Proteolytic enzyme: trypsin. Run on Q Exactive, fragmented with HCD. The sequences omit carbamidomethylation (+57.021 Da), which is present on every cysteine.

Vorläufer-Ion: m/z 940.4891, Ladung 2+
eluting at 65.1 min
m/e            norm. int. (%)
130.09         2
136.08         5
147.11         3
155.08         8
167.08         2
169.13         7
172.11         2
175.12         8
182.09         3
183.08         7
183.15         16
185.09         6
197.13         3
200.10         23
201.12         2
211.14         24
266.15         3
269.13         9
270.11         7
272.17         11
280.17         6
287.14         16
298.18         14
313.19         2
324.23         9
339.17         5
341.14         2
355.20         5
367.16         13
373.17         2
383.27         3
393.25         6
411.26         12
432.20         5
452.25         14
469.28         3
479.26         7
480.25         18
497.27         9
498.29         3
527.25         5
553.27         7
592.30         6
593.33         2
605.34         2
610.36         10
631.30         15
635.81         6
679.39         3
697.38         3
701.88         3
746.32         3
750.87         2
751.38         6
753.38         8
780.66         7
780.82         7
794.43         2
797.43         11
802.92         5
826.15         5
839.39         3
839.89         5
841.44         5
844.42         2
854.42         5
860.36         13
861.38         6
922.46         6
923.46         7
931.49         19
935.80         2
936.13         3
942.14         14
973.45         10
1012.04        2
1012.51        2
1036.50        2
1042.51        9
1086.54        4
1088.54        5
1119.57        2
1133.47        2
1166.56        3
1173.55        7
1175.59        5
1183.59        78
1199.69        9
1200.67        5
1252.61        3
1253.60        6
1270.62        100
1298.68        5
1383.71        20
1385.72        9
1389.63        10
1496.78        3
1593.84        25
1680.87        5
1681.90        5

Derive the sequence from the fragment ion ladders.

Neutral mass 1878.964 Da (precursor m/z 940.4891, 2+).

Starting from water plus a proton (19.018), the y series reads from the C-terminus:
y1 175.12: +156.10 = R
y2 272.17: +97.05 = P
y3 432.20: +160.03 = C(+57.02)
y5 631.30: +199.10 = a gap that may be A + Q (this step gives no order)
y6 746.32: +115.02 = D
y7 860.36: +114.04 = N
y8 973.45: +113.09 = L/I
y9 1086.54: +113.09 = L/I
y10 1183.59: +97.05 = P
y11 1270.62: +87.03 = S
y12 1383.71: +113.09 = L/I
y13 1496.78: +113.07 = L/I
y14 1593.84: +97.06 = P
y15 1680.87: +87.03 = S
Going from the last y ion to the whole peptide (MH+): 199.10 = a gap that may be A + Q (this step gives no order)

The b ions, taken from the N-terminus, build up from a proton (1.007):
b2 200.10: +199.09 = a gap that may be A + Q (this step gives no order)
b3 287.14: +87.04 = S
b5 497.27: +210.13 = a gap that may be L/I + P (this step gives no order)
b6 610.36: +113.09 = L/I
b7 697.38: +87.02 = S

Together the steps give <gap 199.09>SPLLSPLLND<gap 199.10>CPR, with each open stretch written as its mass. Mass does not tell L from I, so L stands for either.

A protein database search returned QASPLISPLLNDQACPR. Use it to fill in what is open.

QA weighs 199.096, for the gap of 199.09.
QA weighs 199.096, for the gap of 199.10.
Calculated mass 1878.962 Da; observed 1878.964 Da.

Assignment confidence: near certain
Fragment assignments: 167.08 internal SP-H2O; 172.11 a2; 175.12 y1; 182.09 b2-H2O; 183.08 b2-NH3; 183.15 internal PL-CO; 185.09 internal SP; 200.10 b2; 201.12 internal IS; 211.14 internal PL; 269.13 b3-H2O; 270.11 b3-NH3; 272.17 y2; 280.17 internal SPL-H2O; 287.14 b3; 298.18 internal SPL; 324.23 internal PLI; 367.16 b4-NH3; 411.26 internal SPLI; 432.20 y3; 469.28 a5; 479.26 b5-H2O; 480.25 b5-NH3; 497.27 b5; 592.30 y10++; 593.33 b6-NH3; 610.36 b6; 631.30 y5; 635.81 y11++; 697.38 b7; 746.32 y6; 797.43 y14++; 860.36 y7; 931.49 precursor-H2O++; 973.45 y8; 1086.54 y9; 1166.56 y10-NH3; 1183.59 y10; 1252.61 y11-H2O; 1253.60 y11-NH3; 1270.62 y11; 1383.71 y12; 1496.78 y13; 1593.84 y14; 1680.87 y15